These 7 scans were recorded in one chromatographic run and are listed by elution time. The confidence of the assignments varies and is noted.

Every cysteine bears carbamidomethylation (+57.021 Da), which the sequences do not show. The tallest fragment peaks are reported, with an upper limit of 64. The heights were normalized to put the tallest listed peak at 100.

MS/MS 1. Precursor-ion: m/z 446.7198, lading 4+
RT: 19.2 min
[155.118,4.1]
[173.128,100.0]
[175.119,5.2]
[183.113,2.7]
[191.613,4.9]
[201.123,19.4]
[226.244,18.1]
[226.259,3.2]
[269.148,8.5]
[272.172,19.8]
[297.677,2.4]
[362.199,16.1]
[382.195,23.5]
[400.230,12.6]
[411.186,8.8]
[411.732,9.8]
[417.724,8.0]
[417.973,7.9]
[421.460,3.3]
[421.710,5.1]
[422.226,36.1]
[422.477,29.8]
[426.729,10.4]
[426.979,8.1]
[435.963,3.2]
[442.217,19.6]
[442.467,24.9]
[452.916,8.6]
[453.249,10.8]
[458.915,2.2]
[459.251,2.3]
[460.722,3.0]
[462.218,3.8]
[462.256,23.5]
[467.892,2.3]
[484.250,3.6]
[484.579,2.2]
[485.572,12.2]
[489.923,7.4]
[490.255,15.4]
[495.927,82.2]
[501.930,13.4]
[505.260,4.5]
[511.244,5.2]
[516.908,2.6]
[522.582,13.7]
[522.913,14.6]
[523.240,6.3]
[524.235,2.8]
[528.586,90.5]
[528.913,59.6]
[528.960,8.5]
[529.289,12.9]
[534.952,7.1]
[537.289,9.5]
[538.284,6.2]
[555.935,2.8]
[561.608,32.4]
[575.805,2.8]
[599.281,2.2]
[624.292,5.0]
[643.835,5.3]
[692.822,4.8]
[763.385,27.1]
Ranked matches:
* TVET(+79.97)RPRTPEHQPR, favoured, 65%
* TVETRPRT(+79.97)PEHQPR, outside chance, 25%
* T(+79.97)VETRPRTPEHQPR, outside chance, 5%
Peaks accounted for for the leading candidate: 175.119 y1+ +R | 272.172 y2+ +P | 400.230 y3+ +Q | 537.289 y4+ +H | 269.148 y4++ | 763.385 y6+ +PE | 382.195 y6++ | 485.572 y11+++ | 528.586 y12+++ +E | 561.608 y13+++ +V | 421.460 y13++++ | 201.123 b2+ +TV | 460.722 b7++ | 511.244 b8++ +T | 624.292 b10++ +PE | 692.822 b11++ +H | 462.218 b11+++ | 183.113 b2-H2O+ | 411.732 b7-H3PO4++ | 462.256 b8-H3PO4++ | 643.835 b11-H3PO4++ | 173.128 a2+ | 422.226 precursor-H3PO4++++ | 442.217 precursor-H2O++++ | 442.467 precursor-NH3++++ | 484.250 internal RTPE | 421.710 y13++++ M+1 | 422.477 precursor-H3PO4++++ M+1

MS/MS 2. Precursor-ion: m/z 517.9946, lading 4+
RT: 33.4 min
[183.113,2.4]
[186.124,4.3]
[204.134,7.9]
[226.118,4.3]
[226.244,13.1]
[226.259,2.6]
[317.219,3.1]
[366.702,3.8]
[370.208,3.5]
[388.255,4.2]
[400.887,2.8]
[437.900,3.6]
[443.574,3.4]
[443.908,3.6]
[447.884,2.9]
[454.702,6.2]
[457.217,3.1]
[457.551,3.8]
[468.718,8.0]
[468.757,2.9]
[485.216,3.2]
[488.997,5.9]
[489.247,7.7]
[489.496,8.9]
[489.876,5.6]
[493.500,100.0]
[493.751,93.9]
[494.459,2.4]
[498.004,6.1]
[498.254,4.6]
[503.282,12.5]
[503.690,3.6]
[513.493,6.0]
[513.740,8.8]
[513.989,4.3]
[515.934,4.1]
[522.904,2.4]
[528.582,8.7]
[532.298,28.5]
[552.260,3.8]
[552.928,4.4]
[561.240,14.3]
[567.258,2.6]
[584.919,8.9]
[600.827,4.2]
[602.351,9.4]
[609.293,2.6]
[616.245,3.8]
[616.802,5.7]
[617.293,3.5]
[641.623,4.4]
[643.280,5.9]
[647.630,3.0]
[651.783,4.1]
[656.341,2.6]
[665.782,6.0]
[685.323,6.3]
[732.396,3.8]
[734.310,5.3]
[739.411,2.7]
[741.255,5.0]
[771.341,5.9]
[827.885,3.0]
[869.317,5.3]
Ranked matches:
* SRNS(+79.97)SEQHPQVHVDALGK, uncertain, 45%
* S(+79.97)RNSSEQHPQVHVDALGK, outside chance, 30%
* SRNSS(+79.97)EQHPQVHVDALGK, outside chance, 25%
Peaks accounted for for the leading candidate: 204.134 y2+ +GK | 317.219 y3+ +L | 388.255 y4+ +A | 503.282 y5+ +D | 602.351 y6+ +V | 739.411 y7+ +H | 370.208 y7++ | 532.298 y10++ +PQV | 600.827 y11++ +H | 400.887 y11+++ | 443.574 y12+++ +Q | 741.255 b6+ | 869.317 b7+ +Q | 503.690 b8++ +H | 616.245 b10++ +PQ | 665.782 b11++ +V | 734.310 b12++ +H | 489.876 b12+++ | 561.240 b14+++ +VD | 584.919 b15+++ +A | 641.623 b17+++ +LG | 186.124 y2-H2O+ | 656.341 y12-NH3++ | 643.280 b6-H3PO4+ | 771.341 b7-H3PO4+ | 454.702 b8-H3PO4++ | 567.258 b10-H3PO4++ | 685.323 b12-H3PO4++ | 827.885 b15-H3PO4++ | 493.500 precursor-H3PO4++++ | 513.493 precursor-H2O++++ | 513.740 precursor-NH3++++ | 226.118 internal PQ | 443.908 y12+++ M+1 | 493.751 precursor-H3PO4++++ M+1 | 513.989 precursor-NH3++++ M+1

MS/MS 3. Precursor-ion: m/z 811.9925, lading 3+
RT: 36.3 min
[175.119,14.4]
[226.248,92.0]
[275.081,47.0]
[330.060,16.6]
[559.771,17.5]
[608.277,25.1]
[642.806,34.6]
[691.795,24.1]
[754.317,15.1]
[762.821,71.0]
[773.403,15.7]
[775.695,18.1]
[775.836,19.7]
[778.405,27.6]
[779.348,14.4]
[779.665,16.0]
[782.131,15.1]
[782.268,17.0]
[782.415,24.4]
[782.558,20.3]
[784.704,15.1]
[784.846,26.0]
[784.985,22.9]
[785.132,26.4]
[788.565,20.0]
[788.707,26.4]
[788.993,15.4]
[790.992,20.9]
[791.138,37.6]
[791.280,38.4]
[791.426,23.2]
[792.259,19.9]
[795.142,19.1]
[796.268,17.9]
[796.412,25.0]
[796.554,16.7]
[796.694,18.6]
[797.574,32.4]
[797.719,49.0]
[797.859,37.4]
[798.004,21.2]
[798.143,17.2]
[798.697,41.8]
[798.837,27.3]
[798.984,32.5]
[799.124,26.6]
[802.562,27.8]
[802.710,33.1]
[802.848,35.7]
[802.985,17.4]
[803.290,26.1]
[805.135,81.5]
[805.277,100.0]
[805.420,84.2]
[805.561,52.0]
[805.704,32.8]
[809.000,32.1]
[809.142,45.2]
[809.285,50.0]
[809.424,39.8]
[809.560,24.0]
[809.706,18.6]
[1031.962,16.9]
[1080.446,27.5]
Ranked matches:
* NCSTSQQDMPS(+79.97)PIESAHHGDR, probable, 90%
Molecular formula: C92H145N32O40PS2
Bond coverage: 5 of 20
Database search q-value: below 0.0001
Peaks accounted for: 175.119 y1+ +R | 779.348 y7+ | 559.771 y10++ +PIE | 691.795 y12++ +PS(+79.97) | 1080.446 y19++ | 275.081 b2+ +NC | 642.806 y12-H3PO4++

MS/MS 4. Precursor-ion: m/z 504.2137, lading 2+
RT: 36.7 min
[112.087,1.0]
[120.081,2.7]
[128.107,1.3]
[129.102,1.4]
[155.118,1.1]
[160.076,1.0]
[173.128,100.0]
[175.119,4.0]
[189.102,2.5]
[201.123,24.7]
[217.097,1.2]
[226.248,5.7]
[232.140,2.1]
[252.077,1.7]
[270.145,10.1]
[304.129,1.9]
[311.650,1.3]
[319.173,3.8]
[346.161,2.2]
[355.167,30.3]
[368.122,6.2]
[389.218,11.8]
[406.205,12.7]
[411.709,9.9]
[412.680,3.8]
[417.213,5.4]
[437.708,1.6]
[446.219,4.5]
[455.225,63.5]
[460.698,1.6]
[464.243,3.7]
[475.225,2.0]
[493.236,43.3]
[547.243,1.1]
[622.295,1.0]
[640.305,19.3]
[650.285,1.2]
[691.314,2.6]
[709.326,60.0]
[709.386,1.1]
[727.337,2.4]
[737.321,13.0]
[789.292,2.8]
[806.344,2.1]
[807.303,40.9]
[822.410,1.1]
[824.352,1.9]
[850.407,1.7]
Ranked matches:
* SIS(+79.97)FSSSGR, secure, 99%
Molecular formula: C38H63N12O18P
Bond coverage: 8 of 8
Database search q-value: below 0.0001
Peaks accounted for: 175.119 y1+ +R | 232.140 y2+ +G | 319.173 y3+ +S | 406.205 y4+ +S | 493.236 y5+ +S | 640.305 y6+ +F | 807.303 y7+ +S(+79.97) | 460.698 y8++ +I | 201.123 b2+ +SI | 368.122 b3+ +S(+79.97) | 475.225 y5-H2O+ | 622.295 y6-H2O+ | 311.650 y6-H2O++ | 709.326 y7-H3PO4+ | 789.292 y7-H2O+ | 355.167 y7-H3PO4++ | 822.410 y8-H3PO4+ | 411.709 y8-H3PO4++ | 270.145 b3-H3PO4+ | 417.213 b4-H3PO4+ | 173.128 a2+ | 455.225 precursor-H3PO4++ | 112.087 immonium R-NH3 | 120.081 immonium F

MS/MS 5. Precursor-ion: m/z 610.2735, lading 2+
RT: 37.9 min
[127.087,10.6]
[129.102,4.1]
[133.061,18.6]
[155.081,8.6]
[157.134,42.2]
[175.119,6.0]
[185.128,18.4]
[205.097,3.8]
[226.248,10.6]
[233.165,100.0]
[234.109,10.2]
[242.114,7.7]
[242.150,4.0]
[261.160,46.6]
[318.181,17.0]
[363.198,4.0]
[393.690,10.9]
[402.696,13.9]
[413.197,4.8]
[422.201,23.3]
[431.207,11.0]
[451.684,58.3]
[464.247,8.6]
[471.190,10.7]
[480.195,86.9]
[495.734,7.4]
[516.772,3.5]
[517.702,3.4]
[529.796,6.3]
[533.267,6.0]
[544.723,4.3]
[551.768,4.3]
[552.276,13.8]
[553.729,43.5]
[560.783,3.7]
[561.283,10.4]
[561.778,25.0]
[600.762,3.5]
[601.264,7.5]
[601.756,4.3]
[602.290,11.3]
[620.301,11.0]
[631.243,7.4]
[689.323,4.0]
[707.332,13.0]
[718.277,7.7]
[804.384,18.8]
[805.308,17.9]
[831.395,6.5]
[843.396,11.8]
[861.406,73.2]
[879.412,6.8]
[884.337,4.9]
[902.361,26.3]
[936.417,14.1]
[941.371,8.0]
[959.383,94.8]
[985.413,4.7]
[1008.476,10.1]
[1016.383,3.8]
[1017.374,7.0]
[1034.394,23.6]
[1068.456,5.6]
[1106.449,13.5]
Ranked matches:
* IFGPSSS(+79.97)TTSR, probable, 95%
Molecular formula: C48H79N14O21P
Bond coverage: 9 of 10
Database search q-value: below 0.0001
Peaks accounted for: 175.119 y1+ +R | 363.198 y3+ +TS | 464.247 y4+ +T | 631.243 y5+ +S(+79.97) | 718.277 y6+ +S | 805.308 y7+ +S | 902.361 y8+ +P | 451.684 y8++ | 959.383 y9+ +G | 480.195 y9++ | 1106.449 y10+ +F | 553.729 y10++ | 261.160 b2+ +IF | 318.181 b3+ +G | 533.267 y5-H3PO4+ | 620.301 y6-H3PO4+ | 707.332 y7-H3PO4+ | 804.384 y8-H3PO4+ | 402.696 y8-H3PO4++ | 861.406 y9-H3PO4+ | 941.371 y9-H2O+ | 431.207 y9-H3PO4++ | 471.190 y9-H2O++ | 1008.476 y10-H3PO4+ | 544.723 y10-H2O++ | 233.165 a2+ | 561.283 precursor-H3PO4++ | 601.264 precursor-H2O++ | 601.756 precursor-NH3++ | 127.087 internal GP-CO | 155.081 internal GP | 205.097 internal FG | 242.114 internal GPS

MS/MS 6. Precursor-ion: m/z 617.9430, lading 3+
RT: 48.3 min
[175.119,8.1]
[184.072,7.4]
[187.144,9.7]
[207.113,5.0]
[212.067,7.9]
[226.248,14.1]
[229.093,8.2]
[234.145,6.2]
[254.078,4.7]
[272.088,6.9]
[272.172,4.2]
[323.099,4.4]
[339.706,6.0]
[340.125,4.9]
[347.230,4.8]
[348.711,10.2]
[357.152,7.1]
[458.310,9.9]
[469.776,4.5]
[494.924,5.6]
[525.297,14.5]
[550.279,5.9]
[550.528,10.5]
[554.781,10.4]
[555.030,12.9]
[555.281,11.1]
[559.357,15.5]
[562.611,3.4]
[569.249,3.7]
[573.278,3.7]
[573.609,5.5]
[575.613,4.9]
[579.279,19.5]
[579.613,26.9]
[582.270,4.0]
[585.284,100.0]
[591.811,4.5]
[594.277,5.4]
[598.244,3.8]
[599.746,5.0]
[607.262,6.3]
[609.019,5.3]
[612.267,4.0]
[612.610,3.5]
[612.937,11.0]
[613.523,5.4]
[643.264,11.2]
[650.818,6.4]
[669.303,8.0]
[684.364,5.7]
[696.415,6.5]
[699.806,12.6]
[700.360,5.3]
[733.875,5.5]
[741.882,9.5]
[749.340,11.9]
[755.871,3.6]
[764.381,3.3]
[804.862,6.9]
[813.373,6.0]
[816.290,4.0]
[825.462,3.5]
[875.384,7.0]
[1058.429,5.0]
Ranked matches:
* S(+79.97)SDDGKEDIEHTGILR, uncertain, 55%
* SS(+79.97)DDGKEDIEHTGILR, uncertain, 45%
Peaks accounted for for the leading candidate: 175.119 y1+ +R | 458.310 y4+ +GIL | 559.357 y5+ +T | 696.415 y6+ +H | 348.711 y6++ | 825.462 y7+ +E | 469.776 y8++ +I | 591.811 y10++ +ED | 684.364 y12++ +GK | 741.882 y13++ +D | 494.924 y13+++ | 339.706 y6-H2O++ | 272.088 b3-H3PO4+ | 1058.429 b10-H3PO4+ | 598.244 b11-H3PO4++ | 585.284 precursor-H3PO4+++ | 612.267 precursor-NH3+++

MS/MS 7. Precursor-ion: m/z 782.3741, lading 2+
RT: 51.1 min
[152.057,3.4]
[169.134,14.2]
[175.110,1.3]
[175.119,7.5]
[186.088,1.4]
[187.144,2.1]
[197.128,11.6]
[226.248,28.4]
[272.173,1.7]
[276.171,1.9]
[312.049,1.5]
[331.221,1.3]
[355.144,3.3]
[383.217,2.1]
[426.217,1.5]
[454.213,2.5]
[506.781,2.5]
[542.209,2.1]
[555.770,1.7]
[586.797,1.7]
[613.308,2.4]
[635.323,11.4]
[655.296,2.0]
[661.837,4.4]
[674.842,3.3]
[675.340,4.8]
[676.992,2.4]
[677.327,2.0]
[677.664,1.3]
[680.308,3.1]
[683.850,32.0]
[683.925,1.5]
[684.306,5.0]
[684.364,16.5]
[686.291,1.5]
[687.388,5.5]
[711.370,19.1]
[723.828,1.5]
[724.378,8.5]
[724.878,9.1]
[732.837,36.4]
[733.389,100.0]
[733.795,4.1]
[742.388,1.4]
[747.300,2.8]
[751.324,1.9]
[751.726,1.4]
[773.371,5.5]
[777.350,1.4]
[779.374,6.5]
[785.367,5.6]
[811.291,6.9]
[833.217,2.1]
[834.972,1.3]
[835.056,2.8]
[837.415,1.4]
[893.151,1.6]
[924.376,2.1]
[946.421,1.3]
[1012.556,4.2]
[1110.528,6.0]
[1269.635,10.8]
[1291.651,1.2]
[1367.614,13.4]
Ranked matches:
* VPPCPLDVSTS(+79.97)RR, uncertain, 50%
* VPPCPLDVS(+79.97)TSRR, outside chance, 30%
* VPPCPLDVST(+79.97)SRR, outside chance, 15%
Peaks accounted for for the leading candidate: 175.119 y1+ +R | 331.221 y2+ +R | 785.367 y6+ | 1110.528 y9+ +PLD | 555.770 y9++ | 1367.614 y11+ +PC | 684.306 y11++ | 732.837 y12++ +P | 197.128 b2+ +VP | 454.213 b4+ +PC | 779.374 b7+ +PLD | 687.388 y6-H3PO4+ | 1012.556 y9-H3PO4+ | 506.781 y9-H3PO4++ | 586.797 y10-H3PO4++ | 1269.635 y11-H3PO4+ | 635.323 y11-H3PO4++ | 683.850 y12-H3PO4++ | 723.828 y12-H2O++ | 276.171 b3-H2O+ | 1291.651 b12-H3PO4+ | 169.134 a2+ | 426.217 a4+ | 733.389 precursor-H3PO4++ | 773.371 precursor-H2O++ | 355.144 internal PPC | 680.308 internal PPCPLD

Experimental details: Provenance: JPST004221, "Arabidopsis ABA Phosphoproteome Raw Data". Sample: Arabidopsis thaliana. The study tracks how the Arabidopsis phosphoproteome responds to abscisic acid over time in shoots and roots. Two-week-old wild-type Col-0 seedlings were treated with 50 µM ABA for 0, 15, 30 and 90 min, with three independent biological replicates per condition. Sample conditions: strain: Col-0; genotype: wild type; material: shoot; treatment: abscisic acid (ABA); dose: 50 µM; time: 90 min; extract: phosphopeptide enrichment (HAMMOC). Enzymatic digestion was performed using trypsin. The spectra come from Q Exactive, and fragmentation was by HCD.